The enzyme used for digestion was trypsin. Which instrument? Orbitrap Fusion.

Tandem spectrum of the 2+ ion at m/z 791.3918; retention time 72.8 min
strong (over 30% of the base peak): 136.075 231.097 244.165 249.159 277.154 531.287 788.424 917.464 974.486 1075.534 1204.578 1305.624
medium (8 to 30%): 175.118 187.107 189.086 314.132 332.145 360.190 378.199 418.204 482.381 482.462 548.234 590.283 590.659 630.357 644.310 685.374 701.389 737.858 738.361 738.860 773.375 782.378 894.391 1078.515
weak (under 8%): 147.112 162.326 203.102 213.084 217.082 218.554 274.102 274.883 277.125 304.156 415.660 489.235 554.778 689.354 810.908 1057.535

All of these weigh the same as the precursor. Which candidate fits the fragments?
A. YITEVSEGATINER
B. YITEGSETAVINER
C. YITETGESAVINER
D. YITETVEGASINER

C

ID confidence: very high, 99%
Matched peaks:
m/z 175.118: y1
m/z 418.204: y3
m/z 531.287: y4
m/z 630.357: y5
m/z 701.389: y6
m/z 788.424: y7
m/z 917.464: y8
m/z 974.486: y9
m/z 1075.534: y10
m/z 1204.578: y11
m/z 1305.624: y12
m/z 277.154: b2
m/z 378.199: b3
m/z 644.310: y12-H2O(2+)
m/z 360.190: b3-H2O
m/z 489.235: b4-H2O
m/z 590.283: b5-H2O
m/z 249.159: a2
m/z 782.378: precursor-H2O(2+)
m/z 189.086: internal ES-CO
m/z 203.102: internal TE-CO
m/z 213.084: internal TE-H2O
m/z 217.082: internal ES
m/z 231.097: internal TE
m/z 274.102: internal GES
m/z 314.132: internal TET-H2O
m/z 332.145: internal TET
m/z 136.075: Y immonium